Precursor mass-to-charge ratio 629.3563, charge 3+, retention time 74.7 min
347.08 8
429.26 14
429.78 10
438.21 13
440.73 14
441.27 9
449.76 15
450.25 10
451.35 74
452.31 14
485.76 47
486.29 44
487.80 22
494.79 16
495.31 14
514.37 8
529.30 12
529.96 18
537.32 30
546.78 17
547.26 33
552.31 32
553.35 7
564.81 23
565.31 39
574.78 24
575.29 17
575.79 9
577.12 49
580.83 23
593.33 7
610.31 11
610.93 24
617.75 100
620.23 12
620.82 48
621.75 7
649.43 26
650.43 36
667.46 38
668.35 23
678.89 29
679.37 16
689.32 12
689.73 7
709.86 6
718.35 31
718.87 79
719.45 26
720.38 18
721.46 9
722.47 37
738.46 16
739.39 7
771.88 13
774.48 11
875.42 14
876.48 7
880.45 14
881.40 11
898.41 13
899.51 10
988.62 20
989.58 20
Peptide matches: {"[+304.2071]-ELNITLC[+57.0215]ADTK[+304.2071]": 0.99}
Chemical formula: C69[13C]14H142N16[15N]4O26S; Monoisotopic mass: 1885.0476 Da; Precursor mass error: -0.3 ppm; Matched intensity: 35%; Bond coverage: 8 of 10; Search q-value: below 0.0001; Order not shown by the fragments: E1-L2, N3-I4
Peak annotations: b10(2+) = 718.87, y1 = 451.35, b6-H2O(2+) = 485.76, y3 = 667.46, b2 = 547.26, y2 = 552.31, b7(2+) = 574.78, b6 = 988.62, y4 = 738.46, b6(2+) = 494.79, y5(2+) = 449.76, b5 = 875.42, y1 M+1 = 452.31, b5(2+) = 438.21, y5 = 898.41, b2-H2O = 529.30, b4 = 774.48, b8(2+) = 610.31, y2 M+1 = 553.35, b5 M+1 = 876.48, y4 M+1 = 739.39

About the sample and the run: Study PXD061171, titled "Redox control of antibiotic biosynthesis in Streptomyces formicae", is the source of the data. The sample under study is from Streptomyces formicae. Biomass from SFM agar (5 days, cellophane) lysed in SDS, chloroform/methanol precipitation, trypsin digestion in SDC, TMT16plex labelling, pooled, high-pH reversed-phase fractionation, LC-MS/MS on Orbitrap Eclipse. Conditions of this sample: material: whole-cell biomass; medium: SFM agar; time: 5 days growth. Proteolytic enzyme: trypsin. MS2 spectra: CID, acquired on Orbitrap Eclipse. The fragment scans are low resolution (about ±0.5 m/z).